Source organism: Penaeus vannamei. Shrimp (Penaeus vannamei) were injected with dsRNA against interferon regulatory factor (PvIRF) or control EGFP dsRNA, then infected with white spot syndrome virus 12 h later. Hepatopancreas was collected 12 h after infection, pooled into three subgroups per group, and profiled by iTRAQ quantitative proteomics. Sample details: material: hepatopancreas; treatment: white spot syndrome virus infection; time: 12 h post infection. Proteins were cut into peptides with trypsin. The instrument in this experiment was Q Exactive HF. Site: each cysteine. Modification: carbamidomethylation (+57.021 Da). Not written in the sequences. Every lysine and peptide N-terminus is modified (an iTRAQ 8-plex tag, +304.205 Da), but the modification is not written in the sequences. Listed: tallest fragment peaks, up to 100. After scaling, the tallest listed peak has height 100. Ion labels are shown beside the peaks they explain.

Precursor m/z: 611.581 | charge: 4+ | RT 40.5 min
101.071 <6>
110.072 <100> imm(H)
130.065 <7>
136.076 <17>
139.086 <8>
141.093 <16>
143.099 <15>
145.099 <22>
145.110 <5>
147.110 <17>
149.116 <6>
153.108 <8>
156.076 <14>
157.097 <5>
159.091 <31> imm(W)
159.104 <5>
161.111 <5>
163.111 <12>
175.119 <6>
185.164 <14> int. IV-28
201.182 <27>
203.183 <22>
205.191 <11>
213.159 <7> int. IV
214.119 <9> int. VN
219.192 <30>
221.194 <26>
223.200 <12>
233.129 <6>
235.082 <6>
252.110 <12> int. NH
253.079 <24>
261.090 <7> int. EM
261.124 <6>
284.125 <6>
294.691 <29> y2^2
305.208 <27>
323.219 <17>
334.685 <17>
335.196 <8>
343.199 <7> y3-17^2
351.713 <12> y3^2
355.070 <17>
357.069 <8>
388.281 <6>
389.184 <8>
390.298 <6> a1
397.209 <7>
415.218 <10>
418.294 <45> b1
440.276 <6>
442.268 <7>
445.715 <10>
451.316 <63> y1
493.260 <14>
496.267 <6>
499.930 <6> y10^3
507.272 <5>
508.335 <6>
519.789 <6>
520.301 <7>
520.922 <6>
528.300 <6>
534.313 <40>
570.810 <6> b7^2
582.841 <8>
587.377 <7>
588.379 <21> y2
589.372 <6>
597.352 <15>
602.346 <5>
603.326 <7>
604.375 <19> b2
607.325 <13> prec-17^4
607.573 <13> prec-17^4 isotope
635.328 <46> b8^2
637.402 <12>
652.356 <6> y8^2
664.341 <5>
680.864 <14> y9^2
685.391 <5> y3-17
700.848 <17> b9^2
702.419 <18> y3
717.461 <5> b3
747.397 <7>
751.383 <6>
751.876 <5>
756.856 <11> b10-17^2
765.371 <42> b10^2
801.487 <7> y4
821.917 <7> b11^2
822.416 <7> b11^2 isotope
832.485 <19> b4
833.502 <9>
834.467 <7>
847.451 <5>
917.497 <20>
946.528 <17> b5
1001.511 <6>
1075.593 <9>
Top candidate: LWLDNHGEMEIVNHK - 99%
Share of listed intensity explained: 47%
Bond coverage: 14 of 14
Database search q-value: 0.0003
Source protein: Oxysterol-binding protein 1 (C7M84_021838, A0A423S907)
Organism: Penaeus vannamei
Stretches of unproven order: none